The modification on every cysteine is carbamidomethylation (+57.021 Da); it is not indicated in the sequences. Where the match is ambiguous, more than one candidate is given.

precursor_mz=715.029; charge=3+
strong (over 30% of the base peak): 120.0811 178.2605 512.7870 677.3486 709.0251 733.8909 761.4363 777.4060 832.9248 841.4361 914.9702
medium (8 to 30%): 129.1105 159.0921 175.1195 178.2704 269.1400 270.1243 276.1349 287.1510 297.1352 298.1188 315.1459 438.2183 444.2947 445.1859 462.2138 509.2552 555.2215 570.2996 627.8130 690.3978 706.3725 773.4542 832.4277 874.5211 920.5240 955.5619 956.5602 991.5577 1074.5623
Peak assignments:
175.12 y1 +R
512.79 y10++
570.30 y11++ +D
627.81 y12++ +D
677.35 y13++ +V
733.89 y14++ +I
777.41 y15++ +S
841.44 y16++ +Q
914.97 y17++ +F
315.15 b2 +QW
462.21 b3 +F
832.43 y16-H2O++
832.92 y16-NH3++
297.14 b2-H2O
298.12 b2-NH3
445.19 b3-NH3
287.15 a2
709.03 precursor-H2O+++
276.13 internal-FQ
120.08 imm F
159.09 imm W
Suggested sequence: QWFQSIVDDAGSPRPVANR (prob. 99%)
Share of listed intensity explained: 71% | Bond coverage: 9 of 18 | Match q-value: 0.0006 | From protein: Ancillary SecYEG translocon subunit (RHE_CH03109, Q2K5L1) | Species: Rhizobium etli | Measured neutral mass: 2142.065 Da | Order taken from the database: Q1-W2, A10-N18

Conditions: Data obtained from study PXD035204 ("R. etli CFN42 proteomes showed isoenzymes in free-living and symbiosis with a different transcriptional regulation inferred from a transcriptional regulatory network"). The sample comes from Rhizobium etli CFN 42. Experimental condition: strain: CFN42; material: free-living cells; setting: free-living culture; time: 6 h growth; medium: minimal medium with ammonium chloride and succinate. The peptides result from digestion with trypsin. The mass spectrometer used was LTQ, with HCD as the fragmentation method.